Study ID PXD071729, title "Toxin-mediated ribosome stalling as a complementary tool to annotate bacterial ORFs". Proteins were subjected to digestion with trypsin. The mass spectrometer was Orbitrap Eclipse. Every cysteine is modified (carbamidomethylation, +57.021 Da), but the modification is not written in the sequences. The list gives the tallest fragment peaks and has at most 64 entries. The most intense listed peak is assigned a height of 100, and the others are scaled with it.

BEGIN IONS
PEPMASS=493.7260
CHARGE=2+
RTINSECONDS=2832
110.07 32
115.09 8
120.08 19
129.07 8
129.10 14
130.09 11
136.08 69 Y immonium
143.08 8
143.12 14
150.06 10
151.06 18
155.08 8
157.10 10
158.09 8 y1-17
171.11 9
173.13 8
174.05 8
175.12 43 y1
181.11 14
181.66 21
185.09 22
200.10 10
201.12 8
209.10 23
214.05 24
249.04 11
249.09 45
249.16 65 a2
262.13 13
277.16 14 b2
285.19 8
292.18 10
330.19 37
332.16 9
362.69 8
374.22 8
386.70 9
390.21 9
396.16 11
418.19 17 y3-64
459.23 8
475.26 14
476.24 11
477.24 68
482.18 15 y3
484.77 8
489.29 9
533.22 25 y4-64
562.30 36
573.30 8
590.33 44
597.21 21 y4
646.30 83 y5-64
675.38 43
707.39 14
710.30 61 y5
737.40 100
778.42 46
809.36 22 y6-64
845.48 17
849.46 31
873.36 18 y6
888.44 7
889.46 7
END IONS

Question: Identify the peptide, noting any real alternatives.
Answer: LYLDCM(ox)R
Match probability: 0.99
Probably co-isolated: TM(ox)FISGASR (2+, m/z 493.24): b2 249.09, y4 390.21, b3 396.16, y5 477.24, y6 590.33, y7 737.40